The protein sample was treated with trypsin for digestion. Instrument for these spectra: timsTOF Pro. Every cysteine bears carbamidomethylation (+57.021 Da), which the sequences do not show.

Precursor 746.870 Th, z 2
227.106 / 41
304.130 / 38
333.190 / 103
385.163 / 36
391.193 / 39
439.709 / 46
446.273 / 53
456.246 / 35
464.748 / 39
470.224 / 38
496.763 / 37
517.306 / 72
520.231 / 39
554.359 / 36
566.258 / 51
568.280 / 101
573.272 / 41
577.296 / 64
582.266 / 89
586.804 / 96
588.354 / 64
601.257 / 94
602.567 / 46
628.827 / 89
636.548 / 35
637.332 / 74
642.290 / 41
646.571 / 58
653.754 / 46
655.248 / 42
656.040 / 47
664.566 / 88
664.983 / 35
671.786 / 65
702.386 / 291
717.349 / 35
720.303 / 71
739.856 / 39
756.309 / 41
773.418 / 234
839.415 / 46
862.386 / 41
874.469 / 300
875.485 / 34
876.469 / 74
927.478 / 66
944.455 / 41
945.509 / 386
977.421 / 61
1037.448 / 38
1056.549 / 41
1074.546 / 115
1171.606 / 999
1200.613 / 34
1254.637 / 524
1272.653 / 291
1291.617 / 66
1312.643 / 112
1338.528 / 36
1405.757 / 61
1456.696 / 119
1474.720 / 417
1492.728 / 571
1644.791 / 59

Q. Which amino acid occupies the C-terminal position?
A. Arginine, R.

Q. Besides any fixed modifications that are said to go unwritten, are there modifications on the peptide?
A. No reportable modification.

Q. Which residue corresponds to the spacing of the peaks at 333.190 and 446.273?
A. That is a gap of 113.083, so it matches leucine or isoleucine (L/I) (residue mass 113.084).

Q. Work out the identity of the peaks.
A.
333.190  y3+ +SAR
446.273  y4+ +I
517.306  y5+ +A
588.354  y6+ +A
702.386  y7+ +N
773.418  y8+ +A
874.469  y9+ +T
945.509  y10+ +A
1074.546  y11+ +E
1171.606  y12+ +P
1272.653  y13+ +T
464.748  y10-NH3++
1056.549  y11-H2O+
577.296  y12-H2O++
1254.637  y13-H2O+
1312.643  y14-NH3+
304.130  b3-H2O+
601.257  b6-H2O+
1492.728  p+
470.224  internal PEATA

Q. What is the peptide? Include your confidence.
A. YGTPEATANAAISAR
Conf.: 0.99
Lower-ranked matches: none

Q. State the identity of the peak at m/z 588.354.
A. The m/z 588.354 peak is y6+, meaning the last 6 residues (AAISAR), charge 1+.

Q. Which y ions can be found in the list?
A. y3, y4, y5, y6, y7, y8, y9, y10, y11, y12 and y13.

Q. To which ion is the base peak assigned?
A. That peak, m/z 1171.606, is y12+: the last 12 residues (PEATANAAISAR), charge 1+.